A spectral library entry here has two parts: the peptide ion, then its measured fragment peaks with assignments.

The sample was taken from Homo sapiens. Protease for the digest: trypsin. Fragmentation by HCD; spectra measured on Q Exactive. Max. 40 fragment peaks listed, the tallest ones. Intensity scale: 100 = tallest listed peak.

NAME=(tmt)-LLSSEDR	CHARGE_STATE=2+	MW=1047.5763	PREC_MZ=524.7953
ProductMz INTENSITY ion
=============================
158.056   5
158.092   21        y1-NH3
175.119   100       y1
186.153   4
188.159   4
230.170   79        cleaved tag
248.181   10
255.145   6
273.120   15        y2-NH3
290.145   50        y2
315.260   24        a1
343.254   42        b1
344.213   5
376.276   14
456.338   26        b2
503.784   5
506.219   4         y4
515.789   4         precursor-H2O 2+
542.306   15
543.371   25        b3
593.253   16        y5
602.408   3         a4
612.394   11        b4-H2O
630.355   5
630.402   21        b4
655.385   4
706.337   22        y6
731.450   15        a5
741.432   4         b5-H2O
759.442   22        b5
819.422   10
873.431   3
874.476   23        b6
875.464   5
876.448   4
890.460   16
891.452   30
892.458   34
894.463   32
894.540   4
Probability correct: 99%

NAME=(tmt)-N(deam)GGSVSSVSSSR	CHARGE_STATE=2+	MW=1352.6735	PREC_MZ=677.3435
ProductMz INTENSITY ion
=============================
138.055   8
158.092   11        y1-NH3
175.119   58        y1
204.086   6
230.170   52        cleaved tag
245.124   14        y2-NH3
248.181   10
261.123   9
262.151   7         y2
273.212   26
345.196   44        b1
376.275   9
409.038   7
416.227   8
436.215   8         y4
459.240   6         b3
546.272   37        b4
645.340   23        b5
653.334   7
662.340   10
668.339   65        precursor-H2O 2+
707.465   7
709.348   13        y7
714.364   10        b6-H2O
732.371   31        b6
791.404   17        a7
801.395   26        b7-H2O
819.404   50        b7
890.474   9
900.460   9         b8-H2O
919.469   7
967.216   7
1009.491  100       y11
1092.533  7         b10
1124.515  12
1154.185  9
1179.544  11
1195.551  48
1196.553  92
1198.564  68
Probability correct: 99%

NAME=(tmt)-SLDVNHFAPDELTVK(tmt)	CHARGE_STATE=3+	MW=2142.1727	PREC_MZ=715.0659
ProductMz INTENSITY ion
=============================
120.081   12        immonium F
213.087   9         int PD
230.170   21        cleaved tag
248.181   4
252.109   4         int NH
285.135   3         int HF
317.203   3         b1
338.161   3
342.130   13        int PDE
376.276   35        y1
425.735   9
430.287   3         b2
434.248   17
439.733   8         b6-NH3 2+
448.246   39        b6 2+
455.214   4         int PDEL
475.345   18        y2
507.782   8
513.268   3         b7-NH3 2+
521.780   7         b7 2+
545.314   39        b3
557.299   6         b8 2+
576.393   25        y3
644.383   21        b4
661.409   3
673.337   14
689.477   10        y4
730.431   8         a5
757.424   3
758.425   100       b5
786.421   8
818.520   10        y5
867.491   4         a6
878.458   4         b6-NH3
895.485   9         b6
933.547   5         y6
1030.600  29        y7
1042.553  3         b7
1101.637  9         y8
1221.593  4
Probability correct: 99%

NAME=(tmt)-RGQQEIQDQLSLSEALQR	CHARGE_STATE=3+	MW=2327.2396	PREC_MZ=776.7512
ProductMz INTENSITY ion
=============================
173.128   8         int LS-CO
175.119   26        y1
201.124   5         int LS
230.170   36        cleaved tag
244.093   5         int QD
248.181   49
286.151   8         y2-NH3
288.119   5         int SEA
289.162   8
336.211   11
376.275   12
400.732   32
414.730   49        b5 2+
457.274   13
471.272   23        b6 2+
487.299   20        y4
535.301   24        b7 2+
556.824   5
584.305   4         b8-NH3 2+
592.814   100       b8 2+
601.327   17
642.847   4
656.845   34        b9 2+
663.368   17
703.374   26        y6
713.387   8         b10 2+
748.392   8         b11-NH3 2+
748.455   5
756.901   5         b11 2+
800.458   9         a5
811.423   17        b5-NH3
816.456   16        y7
828.452   17        b5
903.490   55        y8
941.537   11        b6
1016.573  17        y9
1127.610  9         y10-NH3
1144.632  15        y10
1184.621  11        b8
1259.661  9         y11
Probability correct: 99%

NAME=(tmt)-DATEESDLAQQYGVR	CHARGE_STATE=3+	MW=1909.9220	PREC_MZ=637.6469
ProductMz INTENSITY ion
=============================
120.081   9
136.076   14        immonium Y
158.092   8         y1-NH3
175.119   31        y1
200.103   9         int AQ
230.170   59        cleaved tag
241.081   8
248.181   49
293.184   14
331.209   23        y3
345.197   21        b1
365.239   7
366.694   7
376.276   29
399.784   19
416.234   22        b2
433.297   12
473.256   7
477.245   7         y4-NH3
489.360   13
494.272   29        y4
499.272   23        b3-H2O
517.282   38        b3
602.444   7
605.303   9         y5-NH3
616.718   9
618.331   12        a4
622.331   29        y5
646.325   61        b4
733.363   18        y6-NH3
747.373   7         a5
750.389   43        y6
775.366   29        b5
804.402   7         y7-NH3
821.427   53        y7
844.387   8         b6-H2O
934.510   10        y8
959.418   10        b7-H2O
977.426   100       b7
1090.510  7         b8
Probability correct: 99%

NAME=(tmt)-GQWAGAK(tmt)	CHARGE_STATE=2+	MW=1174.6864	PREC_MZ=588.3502
ProductMz INTENSITY ion
=============================
136.076   9
173.150   6
175.119   25
186.153   8
188.159   9
230.170   100       cleaved tag
248.181   22
259.197   7         a1
287.192   22        b1
345.196   10
376.275   50        y1
387.255   17        a2
400.276   9
415.251   32        b2
487.305   8         y3-NH3
492.954   5
493.289   5
504.335   19        y3
508.262   6
530.349   13
556.264   6
573.336   14        a3
574.304   13
575.371   21        y4
579.838   7         precursor-NH3 2+
594.332   5
601.329   20        b3
615.366   6
616.811   6
667.396   6
668.401   6
672.367   17        b4
737.384   5
761.453   16        y5
800.426   10        b6
818.436   7
946.528   12
1017.571  17
1018.570  32
1021.575  46
Probability correct: 98%